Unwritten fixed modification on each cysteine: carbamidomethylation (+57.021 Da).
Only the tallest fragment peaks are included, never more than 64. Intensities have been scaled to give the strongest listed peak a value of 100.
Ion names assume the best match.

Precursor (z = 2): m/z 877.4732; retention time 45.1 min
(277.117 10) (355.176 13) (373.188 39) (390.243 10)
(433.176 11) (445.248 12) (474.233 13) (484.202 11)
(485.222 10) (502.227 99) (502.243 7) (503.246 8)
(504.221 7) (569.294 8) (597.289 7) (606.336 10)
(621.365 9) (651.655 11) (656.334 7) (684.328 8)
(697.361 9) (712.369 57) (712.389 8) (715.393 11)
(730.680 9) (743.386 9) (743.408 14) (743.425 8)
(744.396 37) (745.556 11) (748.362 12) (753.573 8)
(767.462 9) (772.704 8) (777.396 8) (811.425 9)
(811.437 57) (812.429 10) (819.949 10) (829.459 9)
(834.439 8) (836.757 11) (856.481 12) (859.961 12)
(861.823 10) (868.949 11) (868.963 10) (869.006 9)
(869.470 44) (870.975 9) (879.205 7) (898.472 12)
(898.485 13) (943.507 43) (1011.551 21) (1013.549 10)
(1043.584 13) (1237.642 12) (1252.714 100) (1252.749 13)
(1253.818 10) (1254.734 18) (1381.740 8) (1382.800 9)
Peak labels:
ion	m/z
y6	712.369
y7	811.437
y13	1381.740
b10	943.507
precursor-NH3++	868.963
Likeliest peptide: SVSVAISLEGVHVVDSR (possible); or VTLEGPSATAPASSPGLAK (unlikely)
More than one peptide fits the precursor and some of the fragments.

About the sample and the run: Taxonomy: Homo sapiens. Recorded for this sample: strain: HEK293T; material: cell lysate; extract: TiO2 phosphopeptide enrichment; genotype: GFP only (control). Digest: trypsin.